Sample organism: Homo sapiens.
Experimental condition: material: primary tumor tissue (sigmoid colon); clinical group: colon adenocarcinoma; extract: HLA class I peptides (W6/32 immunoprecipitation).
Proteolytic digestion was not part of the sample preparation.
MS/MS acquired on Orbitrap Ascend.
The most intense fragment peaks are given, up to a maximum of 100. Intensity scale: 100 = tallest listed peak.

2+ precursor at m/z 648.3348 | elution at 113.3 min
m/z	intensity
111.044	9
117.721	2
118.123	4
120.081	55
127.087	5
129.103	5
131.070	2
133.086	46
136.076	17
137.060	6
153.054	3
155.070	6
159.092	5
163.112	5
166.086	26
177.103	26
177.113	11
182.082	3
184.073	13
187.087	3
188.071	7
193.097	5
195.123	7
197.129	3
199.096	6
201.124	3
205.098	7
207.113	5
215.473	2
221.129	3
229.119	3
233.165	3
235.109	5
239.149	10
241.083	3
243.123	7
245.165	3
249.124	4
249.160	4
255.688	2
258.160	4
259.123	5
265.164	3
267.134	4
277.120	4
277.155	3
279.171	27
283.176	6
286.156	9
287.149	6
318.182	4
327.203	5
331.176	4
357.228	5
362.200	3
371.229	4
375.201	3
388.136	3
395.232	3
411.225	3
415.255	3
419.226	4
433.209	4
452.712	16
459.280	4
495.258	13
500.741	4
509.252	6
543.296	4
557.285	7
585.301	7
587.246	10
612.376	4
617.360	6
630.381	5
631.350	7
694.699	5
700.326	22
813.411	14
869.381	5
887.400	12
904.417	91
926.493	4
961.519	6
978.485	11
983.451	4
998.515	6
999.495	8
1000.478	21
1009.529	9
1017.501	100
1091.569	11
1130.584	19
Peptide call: GFLDKNNDLLF - almost certain
Chemical formula: C60H90N14O18 | Calculated monoisotopic mass: 1294.6558 Da | Precursor mass error: -0.5 ppm | Bonds covered: 6 of 10 | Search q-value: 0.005 | From protein: Unconventional myosin-Ic (MYO1C, O00159) | Species: Homo sapiens
Annotated peaks:
b9 1017.501
b8 904.417
imm F 120.081
y2 279.171
y1 166.086
a2 177.103
b9-NH3 1000.478
b10 1130.584
b8²⁺ 452.712
y9 1091.569
y8 978.485
b9-H2O 999.495
b10-NH3²⁺ 557.285
b2 205.098
b9²⁺ 509.252
b4 433.209
b3 318.182
b9-NH3²⁺ 500.741
b5-H2O 543.296
internal-LD 229.119
b2-H2O 187.087
internal-LD-CO 201.124